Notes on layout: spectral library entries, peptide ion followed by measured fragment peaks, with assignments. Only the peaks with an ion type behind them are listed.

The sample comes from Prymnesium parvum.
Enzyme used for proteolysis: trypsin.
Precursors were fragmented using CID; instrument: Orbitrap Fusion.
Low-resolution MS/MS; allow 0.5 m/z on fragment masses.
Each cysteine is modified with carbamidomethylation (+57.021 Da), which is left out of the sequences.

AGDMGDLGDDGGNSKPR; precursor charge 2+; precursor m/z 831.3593
272.09 / 16 [y_2]
416.01 / 9 [y_8^2+]
487.33 / 21 [y_4]
488.27 / 7 [y_4 iso1]
529.19 / 19 [b_6-H2O]
547.25 / 35 [b_6]
548.09 / 10 [b_6 iso1]
660.35 / 31 [b_7]
709.91 / 74 [y_14^2+]
715.44 / 100 [y_7]
716.51 / 31 [y_7 iso1]
812.39 / 10 [y_8-H2O]
813.42 / 29 [y_8-NH3]
822.54 / 31 [precursor-H2O^2+]
929.44 / 9 [b_10-H2O]
945.46 / 23 [y_9]
947.45 / 35 [b_10]
948.36 / 9 [b_10 iso1]
1002.45 / 82 [y_10]
1003.44 / 48 [y_10 iso1]
1115.58 / 57 [y_11]
1230.54 / 14 [y_12]
1231.54 / 13 [y_12 iso1]
1287.49 / 11 [y_13]
1390.73 / 8 [b_15]
Posterior probability: 99%

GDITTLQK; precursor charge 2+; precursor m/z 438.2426
145.16 / 2 [a_2]
147.17 / 9 [y_1]
173.07 / 10 [b_2]
258.15 / 11 [a_3 or y_2-NH3]
275.23 / 7 [y_2]
286.17 / 28 [b_3]
352.22 / 39 [y_6^2+]
359.24 / 5 [a_4]
369.18 / 7 [b_4-H2O]
387.17 / 18 [b_4]
388.29 / 9 [y_3]
429.33 / 86 [precursor-H2O^2+]
460.27 / 3 [a_5]
470.27 / 4 [b_5-H2O]
488.27 / 4 [b_5]
489.30 / 33 [y_4]
490.23 / 3 [y_4 iso1]
572.33 / 2 [y_5-H2O]
583.29 / 4 [b_6-H2O]
590.39 / 100 [y_5]
601.30 / 8 [b_6]
703.48 / 27 [y_6]
711.38 / 4 [b_7-H2O]
729.40 / 15 [b_7]
Posterior probability: 99%

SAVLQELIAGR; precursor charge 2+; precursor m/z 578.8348
175.14 / 7 [y_1]
215.15 / 7 [y_2-NH3]
232.19 / 58 [y_2]
258.19 / 34 [b_3]
303.28 / 100 [y_3]
371.26 / 32 [b_4]
416.22 / 68 [y_4]
450.27 / 16 [y_8^2+]
499.35 / 14 [b_5]
499.81 / 37 [y_9^2+]
529.26 / 41 [y_5]
569.82 / 30 [precursor-H2O^2+]
628.31 / 15 [b_6]
658.42 / 48 [y_6]
723.48 / 12 [b_7-H2O]
741.43 / 41 [b_7]
769.45 / 5 [y_7-NH3]
786.46 / 55 [y_7]
836.47 / 19 [b_8-H2O]
854.44 / 54 [b_8]
899.54 / 43 [y_8]
907.54 / 17 [b_9-H2O]
925.52 / 54 [b_9]
998.70 / 7 [y_9]
Posterior probability: 99%

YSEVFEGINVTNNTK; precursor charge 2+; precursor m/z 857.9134
251.12 / 7 [b_2]
362.18 / 17 [y_3 or b_3-H2O]
380.03 / 8 [b_3]
451.29 / 17 [a_4]
459.31 / 8 [y_4-NH3]
476.24 / 26 [y_4]
479.29 / 26 [b_4]
577.30 / 66 [y_5]
578.33 / 9 [y_5 iso1]
619.28 / 7 [y_11^2+]
626.22 / 11 [b_5]
676.38 / 19 [y_6]
737.33 / 13 [b_6-H2O]
755.32 / 24 [b_6]
756.30 / 9 [b_6 iso1]
790.45 / 100 [y_7]
812.34 / 13 [b_7]
848.98 / 39 [precursor-H2O^2+]
903.62 / 10 [y_8]
907.46 / 22 [b_8-H2O]
925.48 / 31 [b_8]
926.42 / 8 [b_8 iso1]
960.56 / 80 [y_9]
961.50 / 22 [y_9 iso1]
1089.65 / 58 [y_10]
1090.61 / 16 [y_10 iso1]
1138.55 / 31 [b_10]
1221.60 / 10 [b_11-H2O]
1236.62 / 81 [y_11]
1237.46 / 17 [y_11 iso1]
1239.72 / 7 [b_11]
1335.66 / 15 [y_12 or b_12-H2O]
Posterior probability: 99%